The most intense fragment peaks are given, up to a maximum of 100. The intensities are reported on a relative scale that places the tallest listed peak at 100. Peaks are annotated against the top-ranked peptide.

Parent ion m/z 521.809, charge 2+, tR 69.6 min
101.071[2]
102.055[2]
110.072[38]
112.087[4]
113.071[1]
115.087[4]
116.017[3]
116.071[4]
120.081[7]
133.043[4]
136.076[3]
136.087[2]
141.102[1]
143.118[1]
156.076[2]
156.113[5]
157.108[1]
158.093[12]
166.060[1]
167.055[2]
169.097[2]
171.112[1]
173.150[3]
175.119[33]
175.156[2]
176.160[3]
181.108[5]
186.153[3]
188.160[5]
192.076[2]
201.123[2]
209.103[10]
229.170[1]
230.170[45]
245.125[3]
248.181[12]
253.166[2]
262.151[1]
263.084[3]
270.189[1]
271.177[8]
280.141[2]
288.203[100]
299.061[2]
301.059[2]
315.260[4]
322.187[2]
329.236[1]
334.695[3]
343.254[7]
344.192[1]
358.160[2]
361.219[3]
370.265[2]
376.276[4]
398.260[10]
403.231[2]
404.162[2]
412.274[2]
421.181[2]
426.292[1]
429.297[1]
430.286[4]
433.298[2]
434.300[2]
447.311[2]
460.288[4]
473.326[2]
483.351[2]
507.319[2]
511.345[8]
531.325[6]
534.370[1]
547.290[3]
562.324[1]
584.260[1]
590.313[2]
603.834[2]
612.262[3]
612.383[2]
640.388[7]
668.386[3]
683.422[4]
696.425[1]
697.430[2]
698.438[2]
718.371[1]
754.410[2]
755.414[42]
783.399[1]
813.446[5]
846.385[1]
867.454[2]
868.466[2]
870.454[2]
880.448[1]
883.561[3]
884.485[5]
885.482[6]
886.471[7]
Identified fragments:
immonium E: 102.055
immonium R-NH3: 112.087
y1-H2O: 157.108
y1-NH3: 158.093
y1: 175.119
intact tag: 230.170
y2-NH3: 271.177
y2: 288.203
internal LED: 358.160
a2: 370.265
b2: 398.260
y3: 403.231
a3: 483.351
b3: 511.345
b4: 640.388
b5: 755.414
Candidate: [+229.1629]-PALEDLR
Reliability: highly likely
Formula: C43[13C]4H80N11[15N]O14 | Calculated monoisotopic mass: 1041.6021 Da | Matched intensity: 51% | Taxon: Felis catus | Measured neutral mass: 1041.603 Da | Order not shown by the fragments: P1-A2

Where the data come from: Species of origin: Felis catus. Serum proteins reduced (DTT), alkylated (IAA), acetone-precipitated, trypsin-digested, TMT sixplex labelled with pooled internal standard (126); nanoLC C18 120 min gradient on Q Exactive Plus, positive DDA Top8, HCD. Experimental condition: material: serum. Proteins were cut into peptides with trypsin.